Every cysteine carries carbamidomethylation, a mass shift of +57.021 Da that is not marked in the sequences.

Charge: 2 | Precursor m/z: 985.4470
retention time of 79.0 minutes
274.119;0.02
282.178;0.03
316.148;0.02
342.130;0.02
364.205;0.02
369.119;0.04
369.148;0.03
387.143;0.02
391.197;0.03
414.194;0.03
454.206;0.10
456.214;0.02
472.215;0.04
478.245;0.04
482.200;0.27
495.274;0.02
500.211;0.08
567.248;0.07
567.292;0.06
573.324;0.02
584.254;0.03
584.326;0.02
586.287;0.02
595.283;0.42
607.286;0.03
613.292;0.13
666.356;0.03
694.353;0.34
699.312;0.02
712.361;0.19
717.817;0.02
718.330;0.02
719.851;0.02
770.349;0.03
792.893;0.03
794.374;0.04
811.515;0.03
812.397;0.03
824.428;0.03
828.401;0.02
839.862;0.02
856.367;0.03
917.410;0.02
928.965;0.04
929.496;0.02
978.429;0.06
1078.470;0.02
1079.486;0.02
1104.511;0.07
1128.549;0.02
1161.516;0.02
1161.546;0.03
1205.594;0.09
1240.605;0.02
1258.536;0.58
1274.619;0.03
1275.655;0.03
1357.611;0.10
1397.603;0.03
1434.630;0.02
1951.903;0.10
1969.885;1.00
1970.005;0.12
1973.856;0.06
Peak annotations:
ion	m/z
y4	478.245
y5 +E	607.286
y6 +Y	770.349
y7 +F	917.410
y10 +PED	1258.536
y11 +V	1357.611
b4	500.211
b5 +L	613.292
b6 +V	712.361
b3-H2O	369.119
b4-H2O	482.200
b5-H2O	595.283
b6-H2O	694.353
a4	472.215
precursor	1969.885
internal CL	274.119
Sequences that fit:
  EPCLLVPEDFYEETTK (prob. 0.99)
Molecular formula: C88H132N18O31S; Precursor mass error: -11.8 ppm; Intensity explained: 66%; Cleavages seen: 7 of 15; Protein: NACHT, LRR and PYD domains-containing protein 9 (NLRP9, Q288C4); Location: 114-129

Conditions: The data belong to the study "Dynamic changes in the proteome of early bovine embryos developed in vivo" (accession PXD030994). The sample analysed here came from Bos taurus. Conditions of this sample: strain: Holstein (donor dams); material: pooled embryos; setting: developed in vivo; time: blastocyst. The digesting enzyme was trypsin. MS instrument: timsTOF Pro.